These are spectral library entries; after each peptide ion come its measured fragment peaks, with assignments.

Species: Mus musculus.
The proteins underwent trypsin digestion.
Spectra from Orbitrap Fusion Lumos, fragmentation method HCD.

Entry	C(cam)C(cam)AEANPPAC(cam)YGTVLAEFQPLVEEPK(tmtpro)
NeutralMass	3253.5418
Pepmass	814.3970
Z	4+
# 质荷比,相对强度,归属
120.081,12.0,F immonium
136.076,10.0,Y immonium
178.065,4.9,
178.257,3.8,
183.150,13.3,internal-PL-CO
185.129,3.5,internal-LA
201.087,5.6,internal-AE
201.124,3.3,internal-TV
211.145,16.8,internal-PL
229.119,5.0,internal-VE
229.155,8.9,
230.171,3.3,
231.113,3.3,
259.108,3.4,
266.151,5.4,internal-PPA
274.691,17.5,y_2 2+
276.135,10.6,internal-FQ
283.177,2.9,
301.097,4.3,
304.130,3.4,
305.215,5.0,intact tag
310.213,7.6,internal-PLV
314.172,4.2,internal-LAE
321.069,11.6,b_2
335.172,5.3,
361.119,3.6,internal-C(cam)AE
373.064,4.6,
388.289,3.9,
392.107,11.4,b_3
393.250,3.5,
398.186,4.6,
426.181,7.9,internal-PPAC(cam)
439.256,6.9,internal-PLVE
451.321,18.5,y_1
464.160,2.9,
521.150,11.1,b_4
547.372,6.5,
548.374,100.0,y_2
558.336,4.5,y_7 2+
561.250,3.0,
568.299,5.4,internal-PLVEE
589.246,3.7,internal-PPAC(cam)Y
592.187,7.5,b_5
632.251,2.7,
646.268,3.2,internal-PPAC(cam)YG
659.407,8.5,y_3-H2O
677.417,8.7,y_3
689.202,7.6,b_6-NH3
706.230,26.5,b_6
729.304,17.6,
738.413,7.8,
747.312,5.6,
788.451,5.4,y_4-H2O
803.284,3.9,b_7
806.460,19.2,y_4
828.371,6.6,
846.382,6.4,
905.528,9.3,y_5
959.468,5.6,
971.373,4.9,b_9
1030.503,3.0,
1115.666,13.9,y_7
1131.406,4.8,b_10
1159.547,4.0,
END
Confidence: 99%

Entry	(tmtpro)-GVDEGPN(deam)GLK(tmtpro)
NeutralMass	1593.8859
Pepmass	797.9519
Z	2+
# 质荷比,相对强度,归属
105.768,3.3,
107.246,3.5,
117.827,4.2,
118.207,4.5,
120.307,4.1,
123.747,4.6,
148.038,4.8,
153.554,4.4,
164.881,4.9,
175.119,5.2,
175.156,6.4,
178.261,71.3,
178.918,5.5,
181.702,6.1,
210.025,14.4,
213.046,5.8,
223.651,5.2,
230.171,71.2,
249.102,5.9,
266.976,5.2,
305.215,30.0,intact tag
308.650,6.4,
323.226,7.5,
362.237,28.5,b_1
392.265,6.3,
418.297,6.3,
433.310,13.7,a_2
439.115,5.8,
451.320,62.5,y_1
461.305,27.3,b_2
520.007,8.3,
545.624,6.9,
564.407,16.0,y_2
576.332,83.8,b_3
585.648,6.8,
621.427,100.0,y_3
627.184,7.3,
648.958,6.4,
677.380,19.5,a_4
693.553,6.4,
705.373,42.6,b_4
733.406,6.8,
736.145,7.5,
736.453,11.7,y_4
762.397,29.2,b_5
788.945,9.8,prec-H2O 2+
818.349,6.2,
833.508,27.8,y_5
890.531,53.5,y_6
974.475,65.1,b_7
1001.559,8.1,y_7-H2O
1019.572,34.3,y_7
1031.499,23.1,b_8
1049.078,7.9,
1116.588,19.5,y_8-H2O
1134.599,14.1,y_8
1144.582,26.2,b_9
1365.734,25.3,
1419.753,14.9,
1421.762,9.7,
1434.756,22.6,
1437.776,80.9,
1440.784,25.8,
1520.716,6.8,
END
Confidence: 99%

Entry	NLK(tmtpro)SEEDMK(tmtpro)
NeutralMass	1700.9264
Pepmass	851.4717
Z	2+
# 质荷比,相对强度,归属
173.150,6.3,
176.159,6.7,
178.167,6.9,
178.259,49.4,
200.140,8.4,a_2
230.171,65.5,
232.177,27.7,
294.952,12.9,
305.215,54.7,intact tag
388.288,37.7,
451.320,48.4,y_1
574.389,18.8,
582.361,77.6,y_2
616.452,7.1,
632.441,8.3,a_3
660.437,44.0,b_3
697.389,22.2,y_3
729.462,7.2,b_4-H2O
738.408,12.0,
747.470,18.7,b_4
794.949,7.5,
799.942,12.9,
826.431,18.5,y_4
842.964,13.1,prec-NH3 2+
845.420,6.2,
848.518,8.5,a_5
876.512,22.1,b_5
883.377,6.2,
885.387,6.4,
893.453,9.7,
955.474,10.5,y_5
956.475,11.7,y_5 iso1
961.443,7.2,
978.568,6.8,
1005.557,12.3,b_6
1006.557,20.3,
1024.497,6.4,y_6-H2O
1042.506,32.3,y_6
1043.512,42.7,
1120.584,39.0,b_7
1121.582,66.3,
1223.239,6.0,
1238.597,5.8,
1251.619,6.5,b_8
1252.626,17.9,
1270.626,9.4,
1297.641,6.5,
1314.666,7.6,
1315.664,19.4,
1319.689,10.6,
1397.721,6.4,
1398.725,11.7,
1428.745,6.2,
1470.761,5.8,
1473.781,13.3,
1524.794,25.3,
1526.788,12.1,
1527.788,13.3,
1529.794,10.1,
1541.797,18.1,
1542.582,7.4,
1542.802,100.0,
1544.804,49.7,
1547.826,31.7,
END
Confidence: 99%

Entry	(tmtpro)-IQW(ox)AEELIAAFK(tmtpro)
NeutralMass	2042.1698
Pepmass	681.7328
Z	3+
# 质荷比,相对强度,归属
102.055,4.2,E immonium
103.977,3.0,
104.107,7.0,
108.665,3.1,
114.013,3.3,
118.421,3.7,
120.081,4.7,F immonium
144.764,3.7,
147.248,4.5,
147.384,4.5,
158.964,12.0,
165.201,4.7,
175.087,4.4,
178.261,68.0,
191.563,5.1,
196.868,4.6,
201.087,7.5,internal-AE
212.102,5.2,
214.153,6.1,
220.968,4.4,
223.244,4.7,
228.134,7.4,
230.171,13.2,
244.093,6.8,
256.109,6.1,
289.163,7.3,
329.135,7.1,
357.177,6.0,
374.719,12.6,
385.152,10.4,
418.300,24.5,b_1
451.320,44.1,y_1
458.562,5.0,
474.760,8.5,
514.194,40.9,
530.279,6.9,
539.283,10.3,
545.359,5.3,
546.358,100.0,b_2
579.996,5.5,
598.388,48.8,y_2
599.278,5.7,
605.286,6.1,
627.279,10.8,
669.425,32.0,y_3
740.460,30.1,y_4
748.435,17.7,b_3
773.368,9.0,
819.471,11.6,b_4
853.549,7.8,y_5
902.413,11.9,
948.518,14.2,b_5
1015.495,7.3,
1016.500,10.4,
1077.556,37.4,b_6
1128.578,7.4,
1190.633,19.3,b_7
1229.623,5.9,
END
Confidence: 90%